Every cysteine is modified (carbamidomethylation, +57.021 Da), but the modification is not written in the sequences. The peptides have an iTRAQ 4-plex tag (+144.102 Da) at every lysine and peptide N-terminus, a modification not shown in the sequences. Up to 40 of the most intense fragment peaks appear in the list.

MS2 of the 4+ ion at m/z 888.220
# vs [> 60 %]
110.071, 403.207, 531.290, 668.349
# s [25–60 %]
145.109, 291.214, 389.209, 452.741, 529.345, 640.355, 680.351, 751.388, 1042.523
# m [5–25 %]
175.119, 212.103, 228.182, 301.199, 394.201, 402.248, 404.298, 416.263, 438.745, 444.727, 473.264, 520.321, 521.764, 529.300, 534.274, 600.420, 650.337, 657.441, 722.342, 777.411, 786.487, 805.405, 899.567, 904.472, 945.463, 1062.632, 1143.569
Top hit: ALSDHHVYLEGTLLKPNMVTPGHACTQK (confidence 99%)
PTMs: only the fixed ones
Intensity explained: 78%
Backbone bonds with an ion: 14 of 27
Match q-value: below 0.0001
Neutral mass: 3548.851 Da
Residues the ladder does not order: A1-S3, L9-V19, T26-Q27
What each peak is: immonium H (110.07) | intact tag (145.11) | int PN (212.10) | y1 (291.21) | b6-H2O²⁺ (394.20) | y2-NH3 (402.25) | b6²⁺ (403.21) | b3 (416.26) | y6²⁺ (444.73) | b7²⁺ (452.74) | y3 (520.32) | y8²⁺ (521.76) | b4 (531.29) | b8²⁺ (534.27) | int TLLK (600.42) | a5 (640.36) | b5-H2O (650.34) | b5 (668.35) | y4 (680.35) | y5 (751.39) | a6 (777.41) | b6 (805.41) | b7 (904.47) | y7 (945.46) | y8 (1042.52) | y9 (1143.57)

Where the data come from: organism=Mus musculus. Recorded for this sample: material: sperm; itraq mix: Cmtm4 knockout and wild type. Proteins were subjected to digestion with trypsin. The mass spectrometer was Q Exactive.